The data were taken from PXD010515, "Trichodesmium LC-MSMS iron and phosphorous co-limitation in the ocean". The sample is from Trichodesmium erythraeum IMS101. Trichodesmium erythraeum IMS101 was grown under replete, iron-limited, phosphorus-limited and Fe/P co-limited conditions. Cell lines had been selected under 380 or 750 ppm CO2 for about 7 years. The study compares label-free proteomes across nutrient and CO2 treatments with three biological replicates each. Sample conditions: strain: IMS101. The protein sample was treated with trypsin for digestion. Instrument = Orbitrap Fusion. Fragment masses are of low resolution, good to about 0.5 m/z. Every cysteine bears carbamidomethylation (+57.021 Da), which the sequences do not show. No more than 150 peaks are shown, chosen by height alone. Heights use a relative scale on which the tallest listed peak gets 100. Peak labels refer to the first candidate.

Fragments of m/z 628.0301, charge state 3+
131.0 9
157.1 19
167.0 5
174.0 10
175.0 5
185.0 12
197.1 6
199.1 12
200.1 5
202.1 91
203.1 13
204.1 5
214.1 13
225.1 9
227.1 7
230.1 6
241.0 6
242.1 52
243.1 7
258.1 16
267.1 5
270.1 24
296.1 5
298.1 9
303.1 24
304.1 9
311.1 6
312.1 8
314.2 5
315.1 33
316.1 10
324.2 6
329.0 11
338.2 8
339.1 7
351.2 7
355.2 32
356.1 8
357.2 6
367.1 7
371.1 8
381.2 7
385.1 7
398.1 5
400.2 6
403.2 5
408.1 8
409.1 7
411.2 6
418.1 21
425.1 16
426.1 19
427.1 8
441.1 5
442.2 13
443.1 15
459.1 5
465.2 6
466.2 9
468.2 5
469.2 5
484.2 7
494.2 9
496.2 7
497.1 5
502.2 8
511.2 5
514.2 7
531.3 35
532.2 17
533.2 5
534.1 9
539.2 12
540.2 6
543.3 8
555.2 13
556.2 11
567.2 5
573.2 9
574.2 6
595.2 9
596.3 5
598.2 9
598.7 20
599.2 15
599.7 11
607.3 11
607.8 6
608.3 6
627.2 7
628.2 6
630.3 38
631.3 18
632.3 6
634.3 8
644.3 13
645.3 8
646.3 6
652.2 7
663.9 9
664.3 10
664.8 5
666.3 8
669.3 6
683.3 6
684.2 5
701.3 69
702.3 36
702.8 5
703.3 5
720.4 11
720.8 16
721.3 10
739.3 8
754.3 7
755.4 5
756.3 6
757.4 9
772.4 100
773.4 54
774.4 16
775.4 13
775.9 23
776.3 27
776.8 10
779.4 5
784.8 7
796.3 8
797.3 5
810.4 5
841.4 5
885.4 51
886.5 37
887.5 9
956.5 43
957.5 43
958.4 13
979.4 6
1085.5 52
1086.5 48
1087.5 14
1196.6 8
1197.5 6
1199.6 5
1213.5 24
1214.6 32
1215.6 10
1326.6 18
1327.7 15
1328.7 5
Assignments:
ion	m/z
y2 +RK	303.1
y3 +D	418.1
y4 +I	531.3
y5 +V	630.3
y6 +A	701.3
y7 +A	772.4
y8 +L	885.4
y9 +A	956.5
y10 +E	1085.5
y10++	543.3
y11 +Q	1213.5
y11++	607.3
y12 +L	1326.6
y12++	664.3
y13++ +L	720.8
b2 +SN	202.1
b3 +L	315.1
b4 +Q	443.1
b6 +LL	669.3
y4-NH3	514.2
y6-H2O	683.3
y7-H2O	754.3
y11-NH3	1196.6
b2-NH3	185.0
b4-H2O	425.1
b4-NH3	426.1
b5-NH3	539.2
b7-H2O	779.4
b9-H2O	979.4
a2	174.0
y4 isotope	532.2
y5 isotope	631.3
y6 isotope	702.3
y7 isotope	773.4
y8 isotope	886.5
y11-NH3 isotope	1197.5
y12 isotope	1327.7
Potential peptides:
1. SNLQLLQEALAAVIDRK | 0.99
Explained intensity: 46%
Backbone bonds with an ion: 14 of 16
Taxon: Trichodesmium erythraeum
Order taken from the database: S1-N2, R16-K17